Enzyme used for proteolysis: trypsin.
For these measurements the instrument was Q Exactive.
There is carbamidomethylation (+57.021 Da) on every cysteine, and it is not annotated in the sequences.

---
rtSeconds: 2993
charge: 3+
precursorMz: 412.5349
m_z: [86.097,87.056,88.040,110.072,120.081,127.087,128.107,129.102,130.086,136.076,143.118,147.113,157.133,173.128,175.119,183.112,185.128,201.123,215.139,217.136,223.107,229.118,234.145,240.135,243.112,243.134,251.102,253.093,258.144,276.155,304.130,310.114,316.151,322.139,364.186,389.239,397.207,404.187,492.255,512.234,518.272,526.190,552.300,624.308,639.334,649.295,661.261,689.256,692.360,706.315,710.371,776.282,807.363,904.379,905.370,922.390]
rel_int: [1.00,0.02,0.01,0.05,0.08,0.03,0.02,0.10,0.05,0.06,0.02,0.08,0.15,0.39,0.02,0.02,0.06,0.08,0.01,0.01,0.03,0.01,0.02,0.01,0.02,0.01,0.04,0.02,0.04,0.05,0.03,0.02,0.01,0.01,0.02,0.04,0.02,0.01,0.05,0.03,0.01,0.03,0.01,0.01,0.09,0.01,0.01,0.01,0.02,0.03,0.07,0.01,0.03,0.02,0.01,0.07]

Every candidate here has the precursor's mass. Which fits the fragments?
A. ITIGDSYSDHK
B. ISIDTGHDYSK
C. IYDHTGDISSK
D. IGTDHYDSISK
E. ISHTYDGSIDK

Option: B; peptide: ISIDTGHDYSK.

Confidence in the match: 0.99
Identified fragments:
mz,ion
86.097,immonium L/I
88.040,immonium D
110.072,immonium H
129.102,y1-H2O
130.086,y1-NH3
136.076,immonium Y
147.113,y1
173.128,a2
183.112,b2-H2O
201.123,b2
223.107,internal-YS-CO
229.118,internal-ID
234.145,y2
251.102,internal-YS
253.093,internal-HD
310.114,internal-GHD
316.151,internal-SID
397.207,y3
404.187,y7++
512.234,y4
649.295,y5
706.315,y6
807.363,y7
904.379,y8-H2O
905.370,y8-NH3
922.390,y8